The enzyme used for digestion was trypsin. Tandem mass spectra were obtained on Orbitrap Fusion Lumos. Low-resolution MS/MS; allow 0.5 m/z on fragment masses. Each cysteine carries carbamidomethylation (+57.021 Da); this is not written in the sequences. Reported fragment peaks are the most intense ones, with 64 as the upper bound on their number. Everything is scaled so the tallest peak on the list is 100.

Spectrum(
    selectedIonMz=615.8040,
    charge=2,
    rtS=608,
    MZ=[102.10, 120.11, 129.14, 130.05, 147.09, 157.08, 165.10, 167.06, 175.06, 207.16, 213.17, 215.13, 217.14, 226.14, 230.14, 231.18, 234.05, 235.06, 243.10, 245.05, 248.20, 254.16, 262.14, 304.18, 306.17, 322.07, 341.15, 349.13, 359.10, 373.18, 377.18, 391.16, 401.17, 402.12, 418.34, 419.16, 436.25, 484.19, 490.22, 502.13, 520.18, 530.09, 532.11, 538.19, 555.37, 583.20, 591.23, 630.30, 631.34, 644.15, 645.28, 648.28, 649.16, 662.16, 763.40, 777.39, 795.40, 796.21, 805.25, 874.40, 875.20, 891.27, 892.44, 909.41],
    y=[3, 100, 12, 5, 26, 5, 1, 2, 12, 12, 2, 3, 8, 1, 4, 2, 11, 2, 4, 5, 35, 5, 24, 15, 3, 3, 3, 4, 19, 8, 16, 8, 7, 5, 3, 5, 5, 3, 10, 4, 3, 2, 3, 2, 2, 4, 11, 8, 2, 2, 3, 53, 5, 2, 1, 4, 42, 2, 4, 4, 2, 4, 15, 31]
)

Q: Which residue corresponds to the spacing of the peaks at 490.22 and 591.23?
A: The residue mass of threonine (T) is 101.05, which matches the gap of 101.01.

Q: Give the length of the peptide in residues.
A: 11 residues in total.

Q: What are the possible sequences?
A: SSFNFGTIETK
Confidence: confident

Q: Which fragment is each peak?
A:
mz,ion
120.11,Imm-F
129.14,y(1)-H2O+
147.09,y(1)+ or a(2)+
157.08,b(2)-H2O+
175.06,b(2)+
230.14,y(2)-H2O+
248.20,y(2)+
304.18,b(3)-H2O+
322.07,b(3)+
359.10,y(3)-H2O+
377.18,y(3)+
419.16,b(4)-NH3+
436.25,b(4)+
490.22,y(4)+
583.20,b(5)+
591.23,y(5)+
630.30,y(6)-H2O+
648.28,y(6)+
649.16,y(6)+ isotope
777.39,y(7)-H2O+
795.40,y(7)+
796.21,y(7)+ isotope
892.44,y(8)-NH3+
909.41,y(8)+